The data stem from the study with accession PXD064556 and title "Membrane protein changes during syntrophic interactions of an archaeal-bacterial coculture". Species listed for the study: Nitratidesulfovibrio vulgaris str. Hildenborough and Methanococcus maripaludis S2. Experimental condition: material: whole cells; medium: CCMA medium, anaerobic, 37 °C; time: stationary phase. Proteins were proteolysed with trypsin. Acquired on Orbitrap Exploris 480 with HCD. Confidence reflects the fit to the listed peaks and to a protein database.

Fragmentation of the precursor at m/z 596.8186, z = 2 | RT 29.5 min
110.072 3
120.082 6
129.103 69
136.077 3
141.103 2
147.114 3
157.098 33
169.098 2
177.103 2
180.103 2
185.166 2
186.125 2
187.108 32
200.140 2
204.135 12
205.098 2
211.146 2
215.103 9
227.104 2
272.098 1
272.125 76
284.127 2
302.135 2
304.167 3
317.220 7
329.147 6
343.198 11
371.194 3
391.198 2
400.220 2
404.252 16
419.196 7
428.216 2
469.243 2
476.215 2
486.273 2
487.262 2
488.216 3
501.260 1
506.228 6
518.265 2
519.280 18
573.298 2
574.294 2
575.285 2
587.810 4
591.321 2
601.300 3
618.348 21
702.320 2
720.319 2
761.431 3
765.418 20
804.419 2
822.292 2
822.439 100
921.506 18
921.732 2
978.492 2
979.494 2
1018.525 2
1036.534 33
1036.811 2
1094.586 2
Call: GVDVGFVDSIGK
Confidence: secure
Mods: none | Explained intensity: 87% | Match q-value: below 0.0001 | Protein: Hemolysin-type calcium-binding repeat protein (DVU_1012, Q72DB7) | Location: 1692-1703 | Organism: Nitratidesulfovibrio vulgaris | Measured neutral mass: 1191.623 Da | Residues the ladder does not order: G1-V2
Explained peaks: {"y8": 822.439, "b3": 272.125, "a2": 129.103, "y10": 1036.534, "b2": 157.098, "y2-NH3": 187.108, "y6": 618.348, "y7": 765.418, "y9": 921.506, "y5": 519.280, "y4": 404.252, "y2": 204.135, "a4": 343.198, "internal-VD": 215.103, "internal-DVGF": 419.196, "y3": 317.220, "immonium F": 120.082, "parent-H2O²⁺": 587.810, "internal-VGF": 304.167, "y1": 147.114, "b4": 371.194, "internal-GF": 205.098, "b5": 428.216, "b6": 575.285, "internal-VDS-H2O": 284.127, "y2-H2O": 186.125, "y10-H2O": 1018.525, "internal-GF-CO": 177.103, "a5": 400.220, "internal-VDS": 302.135}